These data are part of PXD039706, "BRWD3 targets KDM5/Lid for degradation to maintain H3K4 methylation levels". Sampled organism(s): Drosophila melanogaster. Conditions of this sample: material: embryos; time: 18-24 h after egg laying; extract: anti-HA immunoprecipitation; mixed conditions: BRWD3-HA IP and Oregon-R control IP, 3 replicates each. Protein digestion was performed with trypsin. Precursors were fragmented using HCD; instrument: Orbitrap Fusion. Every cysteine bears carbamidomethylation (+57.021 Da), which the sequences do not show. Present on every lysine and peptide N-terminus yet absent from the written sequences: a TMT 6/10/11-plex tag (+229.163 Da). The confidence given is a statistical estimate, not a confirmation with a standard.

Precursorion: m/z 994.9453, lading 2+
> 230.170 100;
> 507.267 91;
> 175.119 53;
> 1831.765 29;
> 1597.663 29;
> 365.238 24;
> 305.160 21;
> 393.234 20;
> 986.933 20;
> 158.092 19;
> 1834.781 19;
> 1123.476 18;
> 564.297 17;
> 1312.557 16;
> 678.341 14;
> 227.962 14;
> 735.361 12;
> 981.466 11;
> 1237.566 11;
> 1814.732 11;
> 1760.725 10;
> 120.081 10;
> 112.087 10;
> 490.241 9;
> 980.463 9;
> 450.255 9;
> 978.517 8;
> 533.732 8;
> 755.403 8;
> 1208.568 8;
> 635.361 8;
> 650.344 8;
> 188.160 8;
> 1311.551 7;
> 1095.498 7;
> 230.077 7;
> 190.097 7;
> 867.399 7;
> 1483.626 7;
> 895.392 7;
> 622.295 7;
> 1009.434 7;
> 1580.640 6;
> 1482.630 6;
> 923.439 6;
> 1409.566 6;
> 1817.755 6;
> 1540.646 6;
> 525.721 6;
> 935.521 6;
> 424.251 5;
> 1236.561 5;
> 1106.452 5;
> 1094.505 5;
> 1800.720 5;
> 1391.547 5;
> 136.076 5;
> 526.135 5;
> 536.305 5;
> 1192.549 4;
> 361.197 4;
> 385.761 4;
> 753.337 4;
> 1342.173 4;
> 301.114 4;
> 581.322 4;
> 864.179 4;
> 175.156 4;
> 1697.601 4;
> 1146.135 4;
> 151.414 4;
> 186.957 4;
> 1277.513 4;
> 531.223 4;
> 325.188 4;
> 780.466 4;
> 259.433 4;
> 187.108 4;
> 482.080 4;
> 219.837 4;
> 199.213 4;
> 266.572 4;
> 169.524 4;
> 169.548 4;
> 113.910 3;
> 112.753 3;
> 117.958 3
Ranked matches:
  YGNNGCNGGLMDNAFR 0.99
Mods: only the fixed ones
Chemical formula: C79[13C]4H126N25[15N]O27S2
Theoretical neutral mass: 1987.8832 Da
Precursor error: -3.6 ppm
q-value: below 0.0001
Measured neutral mass: 1987.876 Da
Residues the ladder does not order: N13-F15
Annotated peaks:
immonium R-17 112.09
immonium F 120.08
immonium Y 136.08
y1-17 158.09
y1 175.12
internal DN 230.08
tag ion 230.17
internal DNA 301.11
y2-17 305.16
a1 365.24
b1 393.23
b2 450.26
y4-17 490.24
y4 507.27
a3 536.31
b3 564.30
y5 622.30
a4 650.34
b4 678.34
b5 735.36
y6 753.34
a6 867.40
b6 895.39
y8 923.44
y9 980.46
b7 1009.43
y10 1094.51
b9-17 1106.45
b9 1123.48
a10 1208.57
b10 1236.56
y12 1311.55
b12 1482.63
b12 M+1 1483.63